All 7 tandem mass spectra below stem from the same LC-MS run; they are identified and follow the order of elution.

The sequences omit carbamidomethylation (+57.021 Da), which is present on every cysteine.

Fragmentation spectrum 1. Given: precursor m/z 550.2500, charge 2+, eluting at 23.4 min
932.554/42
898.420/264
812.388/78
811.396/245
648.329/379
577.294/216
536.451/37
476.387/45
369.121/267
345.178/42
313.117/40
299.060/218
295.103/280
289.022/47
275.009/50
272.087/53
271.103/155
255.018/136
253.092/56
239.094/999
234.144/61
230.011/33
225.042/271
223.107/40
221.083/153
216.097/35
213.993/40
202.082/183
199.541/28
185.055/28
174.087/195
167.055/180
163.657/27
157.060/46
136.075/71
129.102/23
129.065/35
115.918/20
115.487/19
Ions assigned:
234.144 → y2
577.294 → y5
648.329 → y6
811.396 → y7
898.420 → y8
202.082 → b2
129.102 → y1-H2O
345.178 → y3-NH3
185.055 → b2-NH3
271.103 → b3-H2O
272.087 → b3-NH3
174.087 → a2
136.075 → Y immonium
First choice: NSSYASQQSK
How sure: good, 90%
Alternatives: n/a
Theoretical neutral mass: 1098.4942 Da; Error: -7.9 ppm; Protein match: Early estrogen-induced gene 1 protein (EEIG1, Q5T9C2); Position in protein: 229-238

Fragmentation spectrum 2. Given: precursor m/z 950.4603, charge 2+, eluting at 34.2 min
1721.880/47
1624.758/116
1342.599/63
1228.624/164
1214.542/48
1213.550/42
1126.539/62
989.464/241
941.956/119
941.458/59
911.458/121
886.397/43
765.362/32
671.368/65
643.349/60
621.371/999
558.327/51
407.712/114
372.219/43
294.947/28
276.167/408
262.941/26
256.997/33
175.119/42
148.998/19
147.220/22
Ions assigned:
175.119 → y1
276.167 → y2
989.464 → y8
1126.539 → y9
1213.550 → y10
1342.599 → y11
372.219 → b3
558.327 → b5
911.458 → b8
1624.758 → b14
941.458 → precursor-H2O²⁺
941.956 → precursor-NH3²⁺
First choice: KKDSVESHPTWVDDTR
How sure: good, 90%
Alternatives: n/a
Theoretical neutral mass: 1898.9123 Da; Error: -3.3 ppm; Protein match: Early estrogen-induced gene 1 protein (EEIG1, Q5T9C2); Position in protein: 308-323

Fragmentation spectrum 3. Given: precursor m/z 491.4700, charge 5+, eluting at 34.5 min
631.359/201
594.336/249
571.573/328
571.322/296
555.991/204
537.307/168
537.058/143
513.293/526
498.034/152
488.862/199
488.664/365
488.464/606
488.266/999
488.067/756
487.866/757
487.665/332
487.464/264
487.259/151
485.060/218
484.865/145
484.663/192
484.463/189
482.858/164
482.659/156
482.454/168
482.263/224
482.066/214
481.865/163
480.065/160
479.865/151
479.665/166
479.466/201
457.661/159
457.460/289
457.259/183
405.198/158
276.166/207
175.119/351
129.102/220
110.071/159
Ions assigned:
175.119 → y1
594.336 → y10²⁺
513.293 → y13³⁺
555.991 → y14³⁺
631.359 → y16³⁺
457.259 → y19⁵⁺
487.866 → precursor-H2O⁵⁺
488.067 → precursor-NH3⁵⁺
110.071 → H immonium
457.460 → y19⁵⁺ isotope
457.661 → y19⁵⁺ 2nd isotope
488.266 → precursor-NH3⁵⁺ isotope
488.464 → precursor-NH3⁵⁺ 2nd isotope
488.664 → precursor-NH3⁵⁺ 3rd isotope
First choice: [Acetyl]-EHRPPEKPPRPPRPLHLSDR
How sure: good, 85%
Alternatives: n/a
Theoretical neutral mass: 2452.3200 Da; Error: -2.6 ppm; Protein match: Early estrogen-induced gene 1 protein (EEIG1, Q5T9C2); Position in protein: 284-303

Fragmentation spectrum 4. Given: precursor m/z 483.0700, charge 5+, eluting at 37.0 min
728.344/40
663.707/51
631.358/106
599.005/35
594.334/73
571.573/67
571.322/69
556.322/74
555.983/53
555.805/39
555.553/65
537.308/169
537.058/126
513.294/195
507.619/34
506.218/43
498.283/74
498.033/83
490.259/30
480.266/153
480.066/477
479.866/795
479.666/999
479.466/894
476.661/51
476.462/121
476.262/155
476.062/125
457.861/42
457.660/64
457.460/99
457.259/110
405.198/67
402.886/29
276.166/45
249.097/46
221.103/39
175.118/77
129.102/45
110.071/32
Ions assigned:
175.118 → y1
490.259 → y4
594.334 → y10²⁺
513.294 → y13³⁺
599.005 → y15³⁺
631.358 → y16³⁺
663.707 → y17³⁺
457.259 → y19⁵⁺
249.097 → b2-H2O
405.198 → b3-H2O
728.344 → b6-H2O
479.466 → precursor-H2O⁵⁺
479.666 → precursor-NH3⁵⁺
110.071 → H immonium
457.460 → y19⁵⁺ isotope
457.660 → y19⁵⁺ 2nd isotope
457.861 → y19⁵⁺ 3rd isotope
479.866 → precursor-NH3⁵⁺ isotope
480.066 → precursor-NH3⁵⁺ 2nd isotope
480.266 → precursor-NH3⁵⁺ 3rd isotope
First choice: EHRPPEKPPRPPRPLHLSDR
How sure: good, 90%
Alternatives: n/a
Theoretical neutral mass: 2410.3094 Da; Error: +1.7 ppm; Protein match: Early estrogen-induced gene 1 protein (EEIG1, Q5T9C2); Position in protein: 284-303

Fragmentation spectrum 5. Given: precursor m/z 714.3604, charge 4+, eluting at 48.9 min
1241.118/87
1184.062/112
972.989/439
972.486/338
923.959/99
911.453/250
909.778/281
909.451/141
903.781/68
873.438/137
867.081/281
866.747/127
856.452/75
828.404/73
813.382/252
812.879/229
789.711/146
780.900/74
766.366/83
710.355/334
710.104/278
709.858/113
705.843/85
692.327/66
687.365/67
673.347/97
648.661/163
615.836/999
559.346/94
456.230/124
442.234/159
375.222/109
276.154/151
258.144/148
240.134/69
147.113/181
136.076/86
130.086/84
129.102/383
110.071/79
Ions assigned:
147.113 → y1
276.154 → y2
375.222 → y3
559.346 → y5
615.836 → y11²⁺
673.347 → y12²⁺
873.438 → y15²⁺
923.959 → y16²⁺
972.486 → y17²⁺
648.661 → y17³⁺
766.366 → y20³⁺
828.404 → y22³⁺
866.747 → y23³⁺
909.451 → y24³⁺
129.102 → b2²⁺
687.365 → b6
911.453 → b8
456.230 → b8²⁺
812.879 → b14²⁺
1184.062 → b21²⁺
789.711 → b21³⁺
130.086 → y1-NH3
258.144 → y2-H2O
442.234 → b4-NH3
709.858 → precursor-H2O⁴⁺
710.104 → precursor-NH3⁴⁺
110.071 → H immonium
710.355 → precursor-NH3⁴⁺ isotope
813.382 → b14²⁺ isotope
867.081 → y23³⁺ isotope
909.778 → y24³⁺ isotope
972.989 → y17²⁺ isotope
First choice: KKDSVESHPTWVDDTRIDADAIVEK
How sure: firm, 99%
Alternatives: n/a
Theoretical neutral mass: 2853.4145 Da; Error: -0.7 ppm; Protein match: Early estrogen-induced gene 1 protein (EEIG1, Q5T9C2); Position in protein: 308-332

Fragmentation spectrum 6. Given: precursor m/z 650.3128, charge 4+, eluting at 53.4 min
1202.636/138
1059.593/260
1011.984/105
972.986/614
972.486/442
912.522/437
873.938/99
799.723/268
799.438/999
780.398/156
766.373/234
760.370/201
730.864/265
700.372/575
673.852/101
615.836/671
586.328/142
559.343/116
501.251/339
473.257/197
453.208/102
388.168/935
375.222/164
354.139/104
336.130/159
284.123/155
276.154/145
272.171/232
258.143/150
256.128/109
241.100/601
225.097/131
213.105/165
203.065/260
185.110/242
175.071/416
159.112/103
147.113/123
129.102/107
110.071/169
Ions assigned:
147.113 → y1
276.154 → y2
375.222 → y3
559.343 → y5
615.836 → y11²⁺
730.864 → y13²⁺
780.398 → y14²⁺
972.486 → y17²⁺
766.373 → y20³⁺
203.065 → b2
129.102 → y1-H2O
258.143 → y2-H2O
284.123 → b3-H2O
175.071 → a2
336.130 → internal-ESH-H2O
354.139 → internal-ESH
453.208 → internal-VESH
110.071 → H immonium
972.986 → y17²⁺ isotope
First choice: DSVESHPTWVDDTRIDADAIVEK
How sure: good, 90%
Alternatives: n/a
Theoretical neutral mass: 2597.2245 Da; Error: -0.9 ppm; Protein match: Early estrogen-induced gene 1 protein (EEIG1, Q5T9C2); Position in protein: 310-332

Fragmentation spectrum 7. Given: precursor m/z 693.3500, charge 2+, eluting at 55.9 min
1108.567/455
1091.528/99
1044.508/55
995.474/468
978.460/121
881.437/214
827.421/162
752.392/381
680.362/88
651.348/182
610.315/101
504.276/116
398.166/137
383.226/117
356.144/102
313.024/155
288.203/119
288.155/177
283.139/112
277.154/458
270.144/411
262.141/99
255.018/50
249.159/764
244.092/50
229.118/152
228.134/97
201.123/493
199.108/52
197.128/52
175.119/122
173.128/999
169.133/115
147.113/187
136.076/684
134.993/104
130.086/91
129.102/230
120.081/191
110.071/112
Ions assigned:
175.119 → y1
288.203 → y2
651.348 → y5
752.392 → y6
995.474 → y8
1108.567 → y9
277.154 → b2
504.276 → b4
881.437 → b7
978.460 → y8-NH3
1091.528 → y9-NH3
249.159 → a2
228.134 → internal-LN
244.092 → internal-NE
120.081 → F immonium
136.076 → Y immonium
First choice: LYLNETFSELR selected as M+1
How sure: good, 90%
Alternatives: n/a
Theoretical neutral mass: 1383.7034 Da; Protein match: Multifunctional protein CAD (CAD, P27708); Position in protein: 1557-1567

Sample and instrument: The sample was prepared from Homo sapiens. Protein cleavage by trypsin. Which fragmentation method? HCD.